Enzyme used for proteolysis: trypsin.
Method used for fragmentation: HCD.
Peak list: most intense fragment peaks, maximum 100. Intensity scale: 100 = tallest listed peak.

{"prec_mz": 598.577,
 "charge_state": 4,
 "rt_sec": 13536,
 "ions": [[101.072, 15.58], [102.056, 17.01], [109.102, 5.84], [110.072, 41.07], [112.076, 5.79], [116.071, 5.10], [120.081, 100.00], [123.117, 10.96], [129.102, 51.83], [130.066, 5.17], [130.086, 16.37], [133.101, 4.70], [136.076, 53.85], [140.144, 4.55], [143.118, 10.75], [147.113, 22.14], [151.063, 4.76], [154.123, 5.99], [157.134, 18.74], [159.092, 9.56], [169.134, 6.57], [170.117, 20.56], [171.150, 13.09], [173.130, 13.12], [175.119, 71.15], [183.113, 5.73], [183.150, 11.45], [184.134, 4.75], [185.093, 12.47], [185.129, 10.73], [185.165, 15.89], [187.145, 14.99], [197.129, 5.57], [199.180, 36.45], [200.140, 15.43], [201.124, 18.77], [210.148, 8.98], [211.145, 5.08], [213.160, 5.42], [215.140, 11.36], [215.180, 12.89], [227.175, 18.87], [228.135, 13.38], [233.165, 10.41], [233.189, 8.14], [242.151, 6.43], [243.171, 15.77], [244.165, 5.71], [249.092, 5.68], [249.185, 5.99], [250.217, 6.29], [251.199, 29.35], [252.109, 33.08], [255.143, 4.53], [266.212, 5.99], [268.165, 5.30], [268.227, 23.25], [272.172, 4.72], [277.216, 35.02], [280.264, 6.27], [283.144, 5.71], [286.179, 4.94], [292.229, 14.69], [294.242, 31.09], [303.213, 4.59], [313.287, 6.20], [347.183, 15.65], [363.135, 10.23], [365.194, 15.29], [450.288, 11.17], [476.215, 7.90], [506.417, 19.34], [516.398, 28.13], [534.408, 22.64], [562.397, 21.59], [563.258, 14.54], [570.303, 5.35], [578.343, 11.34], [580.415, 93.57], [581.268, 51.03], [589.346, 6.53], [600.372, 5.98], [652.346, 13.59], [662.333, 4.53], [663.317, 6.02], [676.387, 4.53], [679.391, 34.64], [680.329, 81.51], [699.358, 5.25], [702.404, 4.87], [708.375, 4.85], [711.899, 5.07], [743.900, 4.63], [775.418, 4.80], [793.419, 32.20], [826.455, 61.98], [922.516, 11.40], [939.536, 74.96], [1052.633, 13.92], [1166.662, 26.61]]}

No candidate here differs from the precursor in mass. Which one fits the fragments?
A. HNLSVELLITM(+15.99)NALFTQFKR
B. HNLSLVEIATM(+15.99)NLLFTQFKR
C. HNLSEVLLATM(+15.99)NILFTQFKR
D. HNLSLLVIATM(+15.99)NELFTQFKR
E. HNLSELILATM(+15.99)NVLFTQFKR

The answer is C. Totals of matched b and y ions: 11 for A, 12 for B, 14 for C, 9 for D and 10 for E.

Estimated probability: 0.99
Interpreted peaks: 101.072 (imm(Q)); 102.056 (imm(E)); 110.072 (imm(H)); 120.081 (imm(F)); 157.134 (LA-CO internal); 173.130 (LS-CO internal); 175.119 (y1); 183.113 (LS-H2O internal); 185.129 (LA internal); 185.165 (VL-CO internal); 199.180 (LL-CO internal); 200.140 (NL-CO internal); 201.124 (LS internal); 213.160 (VL internal); 227.175 (LL internal); 228.135 (NL internal); 249.092 (TM(+15.99) internal); 252.109 (b2); 303.213 (y2); 347.183 (b3-H2O); 363.135 (TM(+15.99)N internal); 365.194 (b3); 450.288 (y3); 476.215 (TM(+15.99)NI internal); 563.258 (b5-H2O); 578.343 (y4); 581.268 (b5); 662.333 (b6-H2O); 663.317 (b6-NH3); 679.391 (y5); 680.329 (b6); 699.358 (y11-NH3^2); 775.418 (b7-H2O); 793.419 (b7); 826.455 (y6); 922.516 (y7-NH3); 939.536 (y7); 1052.633 (y8); 1166.662 (y9)